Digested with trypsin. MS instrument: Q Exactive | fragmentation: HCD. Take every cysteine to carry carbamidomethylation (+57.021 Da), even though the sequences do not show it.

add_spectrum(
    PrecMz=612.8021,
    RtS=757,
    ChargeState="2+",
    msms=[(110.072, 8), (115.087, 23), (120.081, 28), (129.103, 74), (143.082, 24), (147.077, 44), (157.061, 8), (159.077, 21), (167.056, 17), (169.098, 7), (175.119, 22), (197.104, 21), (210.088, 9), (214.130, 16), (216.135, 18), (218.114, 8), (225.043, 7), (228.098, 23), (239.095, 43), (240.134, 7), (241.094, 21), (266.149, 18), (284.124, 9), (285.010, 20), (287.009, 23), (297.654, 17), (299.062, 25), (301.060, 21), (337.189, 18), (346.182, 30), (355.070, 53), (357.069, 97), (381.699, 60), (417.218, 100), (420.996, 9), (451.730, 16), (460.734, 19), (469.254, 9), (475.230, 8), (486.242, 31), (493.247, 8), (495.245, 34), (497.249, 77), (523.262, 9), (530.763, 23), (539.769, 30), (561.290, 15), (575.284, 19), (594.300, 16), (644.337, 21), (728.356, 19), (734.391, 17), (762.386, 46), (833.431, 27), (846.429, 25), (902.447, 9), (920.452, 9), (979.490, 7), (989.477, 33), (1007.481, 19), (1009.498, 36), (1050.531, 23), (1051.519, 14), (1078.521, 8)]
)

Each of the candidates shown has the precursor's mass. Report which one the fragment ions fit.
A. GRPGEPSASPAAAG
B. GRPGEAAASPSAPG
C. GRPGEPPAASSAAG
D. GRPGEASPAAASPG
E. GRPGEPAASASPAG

C - GRPGEPPAASSAAG. A count of matched b and y ions gives 10 for A, 4 for B, 17 for C, 4 for D and 8 for E.

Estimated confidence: 0.99
Fragment matches: 417.22 b9^2 | 497.25 b5 | 381.70 b8^2 | 762.39 b8 | 147.08 y2 | 495.25 b11-H2O^2 | 989.48 b11-H2O | 539.77 b12^2 | 346.18 b7^2 | 833.43 b9 | 143.08 AA internal | 115.09 AA-CO internal | 530.76 b12-H2O^2 | 1050.53 a12 | 197.10 b2-NH3 | 159.08 AS internal | 575.28 b13^2 | 460.73 b10^2 | 728.36 y9 | 1007.48 b11 | 337.19 PPAA internal | 266.15 PPA internal | 734.39 a8 | 594.30 b6 | 451.73 b10-H2O^2 | 214.13 b2 | 902.45 b10-H2O | 920.45 b10 | 469.25 a5 | 284.12 PGE internal | 1078.52 b12 | 218.11 y3 | 240.13 PAA internal | 169.10 PA internal